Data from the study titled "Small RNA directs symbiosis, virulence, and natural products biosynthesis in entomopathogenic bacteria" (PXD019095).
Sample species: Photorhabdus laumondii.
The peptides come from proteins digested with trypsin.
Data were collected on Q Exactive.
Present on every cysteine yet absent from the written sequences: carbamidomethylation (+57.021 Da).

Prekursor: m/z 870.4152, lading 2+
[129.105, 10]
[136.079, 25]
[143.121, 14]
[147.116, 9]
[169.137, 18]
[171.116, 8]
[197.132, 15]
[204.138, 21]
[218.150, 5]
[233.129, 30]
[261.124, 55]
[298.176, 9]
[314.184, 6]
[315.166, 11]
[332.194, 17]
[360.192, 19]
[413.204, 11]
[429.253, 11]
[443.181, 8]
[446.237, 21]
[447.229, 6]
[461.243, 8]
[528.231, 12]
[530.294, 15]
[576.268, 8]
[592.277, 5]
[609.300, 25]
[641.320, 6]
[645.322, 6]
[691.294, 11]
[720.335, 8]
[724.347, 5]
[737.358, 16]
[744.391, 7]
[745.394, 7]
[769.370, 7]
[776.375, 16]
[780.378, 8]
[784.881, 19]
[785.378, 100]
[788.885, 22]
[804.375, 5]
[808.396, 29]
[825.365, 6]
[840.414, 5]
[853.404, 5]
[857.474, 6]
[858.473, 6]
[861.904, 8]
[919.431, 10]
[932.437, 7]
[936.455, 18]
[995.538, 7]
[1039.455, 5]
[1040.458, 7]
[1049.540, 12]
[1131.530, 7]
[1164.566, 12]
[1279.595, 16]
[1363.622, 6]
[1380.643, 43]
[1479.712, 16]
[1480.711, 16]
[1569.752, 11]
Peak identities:
- 147.12: y(1) +K
- 332.19: y(3) +QG
- 446.24: y(4) +N
- 609.30: y(5) +Y
- 737.36: y(6) +Q
- 808.40: y(7) +A
- 936.46: y(8) +Q
- 1049.54: y(9) +L
- 1164.57: y(10) +D
- 1279.60: y(11) +D
- 1380.64: y(12) +T
- 1479.71: y(13) +V
- 788.89: y(14)²⁺ +P
- 261.12: b(2) +YP
- 360.19: b(3) +V
- 461.24: b(4) +T
- 576.27: b(5) +D
- 691.29: b(6) +D
- 804.38: b(7) +L
- 932.44: b(8) +Q
- 1131.53: b(10) +AQ
- 129.11: y(1)-H2O
- 314.18: y(3)-H2O
- 315.17: y(3)-NH3
- 592.28: y(5)-NH3
- 720.34: y(6)-NH3
- 919.43: y(8)-NH3
- 1363.62: y(12)-NH3
- 780.38: y(14)-NH3²⁺
- 233.13: a(2)
- 776.38: a(7)
- 861.90: precursor-NH3²⁺
- 169.14: internal PV-CO
- 197.13: internal PV
- 298.18: internal PVT
- 413.20: internal PVTD
- 528.23: internal PVTDD
- 641.32: internal PVTDDL
- 136.08: imm. Y
- 1480.71: y(13) iso1
Plausible peptides:
1. YPVTDDLQAQYNQGK (99%)
Molecular formula: C76H114N20O27 | Calculated mass: 1738.8162 Da | Mass error: -0.2 ppm | Share of listed intensity explained: 67% | Bond coverage: 13 of 14 | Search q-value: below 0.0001 | Protein: Phage tail sheath family protein (GPY51_18095, A0A6L9JN00) | Position in protein: 206-220 | Measured neutral mass: 1738.816 Da | Order not fixed by the main ion series: Q13-G14
Probable second peptide in the scan: AVPTEDMHLVDTPNAK [z=2] - b(2) 171.12, y(2) 218.15, y(4) 429.25, y(5) 530.29, y(6) 645.32, y(7) 744.39, y(8) 857.47